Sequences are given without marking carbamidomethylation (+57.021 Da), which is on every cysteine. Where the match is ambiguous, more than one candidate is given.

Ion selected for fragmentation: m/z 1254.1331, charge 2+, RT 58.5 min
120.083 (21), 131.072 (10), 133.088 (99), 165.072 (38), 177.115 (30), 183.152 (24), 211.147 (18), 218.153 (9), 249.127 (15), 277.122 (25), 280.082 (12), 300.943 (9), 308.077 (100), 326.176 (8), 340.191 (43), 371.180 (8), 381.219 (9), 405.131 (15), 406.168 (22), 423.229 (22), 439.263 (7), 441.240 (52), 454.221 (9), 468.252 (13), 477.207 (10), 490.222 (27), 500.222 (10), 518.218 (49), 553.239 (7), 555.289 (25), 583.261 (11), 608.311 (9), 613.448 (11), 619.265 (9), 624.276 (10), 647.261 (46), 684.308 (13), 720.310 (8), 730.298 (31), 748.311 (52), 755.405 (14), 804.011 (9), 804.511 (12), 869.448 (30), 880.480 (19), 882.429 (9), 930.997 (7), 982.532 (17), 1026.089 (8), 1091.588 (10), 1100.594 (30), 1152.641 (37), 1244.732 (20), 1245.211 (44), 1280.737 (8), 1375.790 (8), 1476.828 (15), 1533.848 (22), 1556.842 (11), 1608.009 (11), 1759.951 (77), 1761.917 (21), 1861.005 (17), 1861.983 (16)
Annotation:
y2 +AK: 218.153
y3 +Y: 381.219
y4 +S: 468.252
y5 +S: 555.289
y7 +SL: 755.405
y8 +N: 869.448
y9 +I: 982.532
y11 +GL: 1152.641
y14 +PNI: 1476.828
y15 +G: 1533.848
y17 +PE: 1759.951
y17++: 880.480
y18 +T: 1861.005
y18++: 930.997
y21++ +PIE: 1100.594
b2 +M[Oxidation]C: 308.077
b3 +P: 405.131
b4 +I: 518.218
b5 +E: 647.261
b6 +T: 748.311
y21-H2O++: 1091.588
b4-CH4SO: 454.221
b5-CH4SO: 583.261
b6-CH4SO: 684.308
b6-H2O: 730.298
a2: 280.082
a4: 490.222
a5: 619.265
int PI-CO: 183.152
int PI: 211.147
int PIE: 340.191
int CPI: 371.180
int PIET: 441.240
int CPIE: 500.222
int PEGPNI: 608.311
Leading candidate: M[Oxidation]CPIETPEGPNIGLINSLSSYAK, 0.99
Molecular formula: C108H175N27O37S2
Calculated mass: 2506.2084 Da
Explained intensity: 63%
Order not shown by the fragments: M1-C2, P7-E8, P10-I12, G13-L14, S17-L18, A22-K23

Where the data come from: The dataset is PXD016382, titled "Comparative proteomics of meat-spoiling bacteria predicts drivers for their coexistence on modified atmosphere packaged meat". Sample conditions: material: bacterial cells; medium: meat simulation medium; time: exponential growth phase. Protease: trypsin. Which instrument and fragmentation? Q Exactive HF-X and HCD.